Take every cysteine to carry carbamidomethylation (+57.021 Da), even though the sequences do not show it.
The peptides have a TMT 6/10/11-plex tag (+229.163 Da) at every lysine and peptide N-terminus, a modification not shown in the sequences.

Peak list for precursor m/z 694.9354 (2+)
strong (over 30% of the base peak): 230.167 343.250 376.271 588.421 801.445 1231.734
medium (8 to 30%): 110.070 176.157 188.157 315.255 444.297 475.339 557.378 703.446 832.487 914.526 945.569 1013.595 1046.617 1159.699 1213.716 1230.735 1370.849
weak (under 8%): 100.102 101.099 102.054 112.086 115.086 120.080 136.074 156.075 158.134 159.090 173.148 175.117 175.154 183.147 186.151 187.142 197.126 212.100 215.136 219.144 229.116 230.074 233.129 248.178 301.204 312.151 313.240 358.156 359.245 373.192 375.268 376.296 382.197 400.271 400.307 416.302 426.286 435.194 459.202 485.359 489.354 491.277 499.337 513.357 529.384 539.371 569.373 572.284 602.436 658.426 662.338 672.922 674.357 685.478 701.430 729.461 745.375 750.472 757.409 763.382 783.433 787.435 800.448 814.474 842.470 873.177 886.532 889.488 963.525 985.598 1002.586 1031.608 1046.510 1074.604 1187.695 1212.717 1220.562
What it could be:
  LTIEDLVK: 0.99
Modified residues: only the fixed ones
Calculated monoisotopic mass: 1387.8692 Da
Precursor mass error: -9.3 ppm
Matched intensity: 64%
Precursor neutral mass: 1387.856 Da
Annotated peaks: 376.271: y1, 475.339: y2, 588.421: y3, 703.446: y4, 832.487: y5, 945.569: y6, 1046.617: y7, 343.250: b1, 444.297: b2, 557.378: b3, 801.445: b5, 914.526: b6, 1013.595: b7, 359.245: y1-NH3, 814.474: y5-H2O, 426.286: b2-H2O, 539.371: b3-H2O, 783.433: b5-H2O, 315.255: a1, 416.302: a2, 529.384: a3, 886.532: a6, 985.598: a7, 187.142: internal TI-CO, 197.126: internal TI-H2O, 215.136: internal TI, 229.116: internal DL, 358.156: internal IED, 459.202: internal TIED, 102.054: imm(E), 230.167: whole tag

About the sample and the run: Material from Nematostella vectensis was analysed. Recorded for this sample: material: decellularized mesoglea (extracellular matrix). Enzyme used for proteolysis: trypsin. Instrument of acquisition: Q Exactive.